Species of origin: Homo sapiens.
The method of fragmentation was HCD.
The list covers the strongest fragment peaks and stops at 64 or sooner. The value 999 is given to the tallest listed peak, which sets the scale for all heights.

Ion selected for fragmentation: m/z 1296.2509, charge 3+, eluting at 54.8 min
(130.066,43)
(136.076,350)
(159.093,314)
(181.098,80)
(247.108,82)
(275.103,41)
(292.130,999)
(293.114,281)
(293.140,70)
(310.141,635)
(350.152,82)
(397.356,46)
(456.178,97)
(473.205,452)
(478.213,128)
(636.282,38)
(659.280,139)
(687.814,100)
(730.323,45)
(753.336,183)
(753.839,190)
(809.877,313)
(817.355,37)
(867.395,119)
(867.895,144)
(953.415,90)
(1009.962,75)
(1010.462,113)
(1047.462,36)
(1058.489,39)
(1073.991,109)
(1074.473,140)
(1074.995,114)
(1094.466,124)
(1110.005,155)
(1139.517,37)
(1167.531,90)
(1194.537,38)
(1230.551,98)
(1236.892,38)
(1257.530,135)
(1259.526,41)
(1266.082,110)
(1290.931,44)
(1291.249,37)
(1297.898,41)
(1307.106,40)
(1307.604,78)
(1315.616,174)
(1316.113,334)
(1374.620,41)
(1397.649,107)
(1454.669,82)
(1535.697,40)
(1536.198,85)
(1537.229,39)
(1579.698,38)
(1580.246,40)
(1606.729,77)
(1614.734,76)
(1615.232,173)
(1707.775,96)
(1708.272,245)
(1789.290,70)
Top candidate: KAHTEDTTSSSTQMIDGDLQANQAVYNYSAWYQY
ID confidence: 99%
Formula: C168H244N44O61S
Explained intensity: 81%
Bond coverage: 17 of 33
Protein: Pre-mRNA-processing factor 39 (PRPF39, Q86UA1)
Order not shown by the fragments: K1-S10, S11-Q13, G17-D18, A21-Q23, N27-Y28, Q33-Y34
Interpreted peaks:
(130.066,43) (none)
(136.076,350) (immonium Y)
(159.093,314) (immonium W)
(181.098,80) (none)
(247.108,82) (none)
(275.103,41) (none)
(292.130,999) (y2-H2O)
(293.114,281) (y2-NH3)
(293.140,70) (none)
(310.141,635) (y2)
(350.152,82) (int WY)
(397.356,46) (none)
(456.178,97) (y3-NH3)
(473.205,452) (y3)
(478.213,128) (int WYQ)
(636.282,38) (none)
(659.280,139) (y4)
(687.814,100) (b13(2+))
(730.323,45) (y5)
(753.336,183) (b14(2+))
(753.839,190) (b14(2+) isotope)
(809.877,313) (b15(2+))
(817.355,37) (y6)
(867.395,119) (b16(2+))
(867.895,144) (b16(2+) isotope)
(953.415,90) (b18(2+))
(1009.962,75) (b19(2+))
(1010.462,113) (b19(2+) isotope)
(1047.462,36) (none)
(1058.489,39) (b10)
(1073.991,109) (b20(2+))
(1074.473,140) (none)
(1074.995,114) (none)
(1094.466,124) (y8)
(1110.005,155) (none)
(1139.517,37) (none)
(1167.531,90) (none)
(1194.537,38) (none)
(1230.551,98) (b23(2+))
(1236.892,38) (none)
(1257.530,135) (y9)
(1259.526,41) (none)
(1266.082,110) (b24(2+))
(1290.931,44) (none)
(1291.249,37) (none)
(1297.898,41) (none)
(1307.106,40) (b25-NH3(2+))
(1307.604,78) (b25-NH3(2+) isotope)
(1315.616,174) (b25(2+))
(1316.113,334) (b25(2+) isotope)
(1374.620,41) (b13)
(1397.649,107) (none)
(1454.669,82) (none)
(1535.697,40) (b28(2+))
(1536.198,85) (b28(2+) isotope)
(1537.229,39) (none)
(1579.698,38) (none)
(1580.246,40) (none)
(1606.729,77) (none)
(1614.734,76) (b30(2+))
(1615.232,173) (b30(2+) isotope)
(1707.775,96) (b31(2+))
(1708.272,245) (b31(2+) isotope)
(1789.290,70) (b32(2+))